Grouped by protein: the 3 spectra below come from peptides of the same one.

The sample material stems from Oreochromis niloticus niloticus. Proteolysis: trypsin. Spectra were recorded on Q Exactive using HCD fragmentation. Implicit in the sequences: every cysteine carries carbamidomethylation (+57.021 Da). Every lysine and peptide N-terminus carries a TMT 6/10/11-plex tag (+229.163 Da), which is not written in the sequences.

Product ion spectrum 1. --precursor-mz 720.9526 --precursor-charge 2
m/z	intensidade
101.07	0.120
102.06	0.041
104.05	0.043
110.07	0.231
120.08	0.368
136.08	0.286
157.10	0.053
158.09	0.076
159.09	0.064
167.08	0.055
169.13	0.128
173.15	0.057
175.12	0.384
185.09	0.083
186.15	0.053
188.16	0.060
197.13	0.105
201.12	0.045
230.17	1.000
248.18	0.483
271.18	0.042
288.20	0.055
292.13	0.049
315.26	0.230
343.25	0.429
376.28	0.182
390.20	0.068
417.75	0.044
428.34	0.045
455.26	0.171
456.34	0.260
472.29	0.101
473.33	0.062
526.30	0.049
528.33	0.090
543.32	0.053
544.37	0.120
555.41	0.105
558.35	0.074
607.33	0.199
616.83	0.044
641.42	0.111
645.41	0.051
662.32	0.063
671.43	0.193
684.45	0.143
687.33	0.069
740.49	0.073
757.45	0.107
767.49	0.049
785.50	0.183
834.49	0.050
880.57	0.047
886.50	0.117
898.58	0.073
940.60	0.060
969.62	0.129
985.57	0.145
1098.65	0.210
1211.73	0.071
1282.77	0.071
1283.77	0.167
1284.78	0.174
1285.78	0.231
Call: LLVETIAPSIR - secure
What each peak is: Imm-E = 102.06, y1-NH3 = 158.09, y1 = 175.12, whole tag = 230.17, y2-NH3 = 271.18, y2 = 288.20, a1 = 315.26, b1 = 343.25, a2 = 428.34, y4-NH3 = 455.26, b2 = 456.34, y4 = 472.29, y5-NH3 = 526.30, y5 = 543.32, b3 = 555.41, b4 = 684.45, y7 = 757.45, b5-H2O = 767.49, b5 = 785.50, b6-H2O = 880.57, y8 = 886.50, b6 = 898.58, b7 = 969.62, y9 = 985.57, y10 = 1098.65

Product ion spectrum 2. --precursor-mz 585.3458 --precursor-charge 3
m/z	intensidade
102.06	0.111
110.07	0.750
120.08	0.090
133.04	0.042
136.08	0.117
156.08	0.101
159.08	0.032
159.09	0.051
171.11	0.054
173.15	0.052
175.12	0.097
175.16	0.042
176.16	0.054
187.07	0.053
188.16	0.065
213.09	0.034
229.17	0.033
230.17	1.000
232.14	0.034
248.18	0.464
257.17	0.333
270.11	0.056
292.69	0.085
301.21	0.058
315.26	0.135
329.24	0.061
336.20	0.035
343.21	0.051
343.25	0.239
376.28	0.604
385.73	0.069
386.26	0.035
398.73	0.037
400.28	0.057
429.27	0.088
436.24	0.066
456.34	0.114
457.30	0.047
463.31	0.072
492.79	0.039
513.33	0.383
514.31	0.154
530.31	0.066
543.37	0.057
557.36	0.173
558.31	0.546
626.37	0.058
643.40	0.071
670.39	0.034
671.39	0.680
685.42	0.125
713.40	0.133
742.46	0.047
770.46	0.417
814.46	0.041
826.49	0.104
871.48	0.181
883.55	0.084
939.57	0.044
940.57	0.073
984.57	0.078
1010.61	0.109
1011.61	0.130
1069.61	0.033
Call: AGAELVLGETAHK - secure
What each peak is: Imm-E = 102.06, Imm-H = 110.07, internal GE-CO = 159.08, internal LG = 171.11, internal GE = 187.07, whole tag = 230.17, y2++ = 257.17, y3++ = 292.69, b1 = 301.21, y4++ = 343.21, y1 = 376.28, y5-H2O++ = 398.73, b3 = 429.27, y6++ = 436.24, y7++ = 492.79, y2 = 513.33, a4 = 530.31, b4 = 558.31, a5 = 643.40, b5 = 671.39, y4 = 685.42, a6 = 742.46, b6 = 770.46, y5 = 814.46, y6 = 871.48, b7 = 883.55, b8 = 940.57, y7 = 984.57, b9 = 1069.61

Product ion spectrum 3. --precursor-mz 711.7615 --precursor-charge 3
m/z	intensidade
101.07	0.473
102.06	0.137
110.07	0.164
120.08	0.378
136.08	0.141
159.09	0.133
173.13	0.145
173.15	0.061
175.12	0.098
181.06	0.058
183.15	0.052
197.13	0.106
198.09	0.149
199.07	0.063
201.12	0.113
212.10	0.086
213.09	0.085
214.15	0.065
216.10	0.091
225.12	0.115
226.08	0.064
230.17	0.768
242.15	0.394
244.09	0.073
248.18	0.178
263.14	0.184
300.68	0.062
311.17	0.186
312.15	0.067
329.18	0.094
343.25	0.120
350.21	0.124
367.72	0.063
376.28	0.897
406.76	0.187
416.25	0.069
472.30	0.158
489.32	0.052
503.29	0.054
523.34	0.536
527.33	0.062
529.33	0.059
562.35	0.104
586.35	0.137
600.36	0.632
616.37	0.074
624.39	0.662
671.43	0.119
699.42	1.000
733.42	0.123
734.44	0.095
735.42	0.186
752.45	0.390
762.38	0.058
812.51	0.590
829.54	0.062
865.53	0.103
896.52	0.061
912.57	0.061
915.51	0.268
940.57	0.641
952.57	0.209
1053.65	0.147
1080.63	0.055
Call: LEQVLQLQSLQTFK - secure
What each peak is: Imm-Q = 101.07, Imm-E = 102.06, Imm-F = 120.08, internal SL-CO = 173.13, internal QS-H2O = 198.09, internal SL = 201.12, internal LQ-CO = 214.15, internal QS = 216.10, whole tag = 230.17, internal LQ = 242.15, internal LQS-H2O = 311.17, internal LQS = 329.18, b1 = 343.25, y4-H2O++ = 367.72, y1 = 376.28, b2 = 472.30, y2 = 523.34, b3 = 600.36, y3 = 624.39, a4 = 671.43, b4 = 699.42, y4-H2O = 734.44, y4-NH3 = 735.42, y4 = 752.45, b5 = 812.51, y5 = 865.53, a6 = 912.57, b6 = 940.57, y6 = 952.57, b7 = 1053.65, y7 = 1080.63

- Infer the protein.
  Extended synaptotagmin-like protein 1b (esyt1b, A0A669E2W4).